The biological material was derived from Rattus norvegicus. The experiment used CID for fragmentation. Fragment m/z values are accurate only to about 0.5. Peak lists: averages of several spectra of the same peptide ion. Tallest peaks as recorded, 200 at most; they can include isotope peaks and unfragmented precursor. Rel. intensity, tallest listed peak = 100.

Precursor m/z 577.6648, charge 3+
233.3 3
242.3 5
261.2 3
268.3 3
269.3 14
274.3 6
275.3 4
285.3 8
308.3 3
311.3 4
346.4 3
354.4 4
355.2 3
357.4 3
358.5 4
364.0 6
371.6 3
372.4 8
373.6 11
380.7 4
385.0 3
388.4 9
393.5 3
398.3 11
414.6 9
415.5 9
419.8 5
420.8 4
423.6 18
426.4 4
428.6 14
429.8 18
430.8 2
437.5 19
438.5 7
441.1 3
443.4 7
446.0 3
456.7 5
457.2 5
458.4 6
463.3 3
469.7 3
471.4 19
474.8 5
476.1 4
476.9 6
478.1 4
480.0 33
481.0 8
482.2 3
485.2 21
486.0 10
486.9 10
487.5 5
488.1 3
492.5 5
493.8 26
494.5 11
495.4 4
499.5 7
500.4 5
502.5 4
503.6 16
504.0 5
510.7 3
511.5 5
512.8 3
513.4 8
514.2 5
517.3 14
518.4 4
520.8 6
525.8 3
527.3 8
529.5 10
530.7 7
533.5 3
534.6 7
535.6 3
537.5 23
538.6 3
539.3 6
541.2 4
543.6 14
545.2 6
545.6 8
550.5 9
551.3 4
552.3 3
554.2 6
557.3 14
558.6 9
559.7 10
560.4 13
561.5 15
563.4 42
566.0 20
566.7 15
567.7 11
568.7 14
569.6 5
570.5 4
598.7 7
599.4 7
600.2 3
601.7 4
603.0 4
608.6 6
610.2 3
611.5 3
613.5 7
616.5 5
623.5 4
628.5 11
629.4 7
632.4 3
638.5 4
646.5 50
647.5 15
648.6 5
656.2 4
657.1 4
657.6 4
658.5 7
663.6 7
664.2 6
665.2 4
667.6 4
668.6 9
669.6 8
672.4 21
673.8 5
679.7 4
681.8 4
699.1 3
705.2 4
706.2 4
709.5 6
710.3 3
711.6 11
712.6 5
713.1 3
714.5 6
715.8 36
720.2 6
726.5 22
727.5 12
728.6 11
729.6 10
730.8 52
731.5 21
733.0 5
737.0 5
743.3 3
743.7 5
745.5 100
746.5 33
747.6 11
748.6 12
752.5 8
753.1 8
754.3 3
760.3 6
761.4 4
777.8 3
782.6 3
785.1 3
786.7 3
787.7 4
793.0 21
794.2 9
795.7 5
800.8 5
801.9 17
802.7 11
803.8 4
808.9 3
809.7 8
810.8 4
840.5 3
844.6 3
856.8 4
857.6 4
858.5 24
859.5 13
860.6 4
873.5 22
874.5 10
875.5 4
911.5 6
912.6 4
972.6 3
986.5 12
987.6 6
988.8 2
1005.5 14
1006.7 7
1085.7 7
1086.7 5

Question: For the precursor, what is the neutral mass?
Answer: The expression (m/z − 1.00728) × 3 evaluates to 1729.973 Da.

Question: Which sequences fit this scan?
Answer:
#1 IQREAQFLVEELKK [almost certain, 99%]

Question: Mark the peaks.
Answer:
388.4  y3
398.3  b3
429.8  y7++
437.5  b7++
493.8  b8++
503.6  y8++
517.3  y4
518.4  y4 13C
527.3  b4
543.6  b9++
646.5  y5
647.5  y5 13C
672.4  b11++
726.5  b6
727.5  b6 13C
745.5  y6
746.5  y6 13C
793.0  b13++
809.7  y13++
858.5  y7
859.5  y7 13C
873.5  b7
874.5  b7 13C
986.5  b8
987.6  b8 13C
1005.5  y8
1085.7  b9
1086.7  b9 13C

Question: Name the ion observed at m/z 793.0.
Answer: The peak at m/z 793.0 belongs to b13++, i.e. the first 13 residues (IQREAQFLVEELK), charge 2+.

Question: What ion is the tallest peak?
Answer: m/z 745.5 represents y6, namely the last 6 residues (VEELKK), charge 1+.

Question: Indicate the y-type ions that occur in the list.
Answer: y3, y4, y5, y6, y7, y8 and y13.